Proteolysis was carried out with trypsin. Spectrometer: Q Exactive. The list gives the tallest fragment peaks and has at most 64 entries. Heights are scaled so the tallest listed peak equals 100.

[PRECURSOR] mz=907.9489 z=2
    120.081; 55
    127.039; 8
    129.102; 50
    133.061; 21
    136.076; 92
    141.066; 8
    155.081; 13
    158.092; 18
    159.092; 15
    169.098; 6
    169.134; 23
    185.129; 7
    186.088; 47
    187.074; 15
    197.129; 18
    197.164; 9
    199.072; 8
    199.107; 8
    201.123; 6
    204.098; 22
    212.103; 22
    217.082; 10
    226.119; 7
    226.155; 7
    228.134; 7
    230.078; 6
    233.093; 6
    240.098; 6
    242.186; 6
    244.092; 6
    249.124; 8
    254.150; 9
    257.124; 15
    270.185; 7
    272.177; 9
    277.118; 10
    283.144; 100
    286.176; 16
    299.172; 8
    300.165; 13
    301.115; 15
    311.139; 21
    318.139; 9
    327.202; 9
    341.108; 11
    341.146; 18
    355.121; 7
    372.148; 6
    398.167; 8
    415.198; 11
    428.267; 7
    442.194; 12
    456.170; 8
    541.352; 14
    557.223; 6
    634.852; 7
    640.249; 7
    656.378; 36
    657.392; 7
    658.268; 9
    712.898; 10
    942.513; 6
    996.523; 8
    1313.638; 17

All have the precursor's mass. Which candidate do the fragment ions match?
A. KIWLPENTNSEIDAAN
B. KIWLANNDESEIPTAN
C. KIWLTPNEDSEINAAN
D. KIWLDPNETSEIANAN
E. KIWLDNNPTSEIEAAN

Choice D (KIWLDPNETSEIANAN).

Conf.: 0.99
Annotated peaks:
133.061,y1
159.092,imm W
186.088,y2-18
187.074,y2-17
204.098,y2
242.186,b2
301.115,y3-17
318.139,y3
372.148,y4-17
428.267,b3
541.352,b4
656.378,b5
996.523,b8
1313.638,b11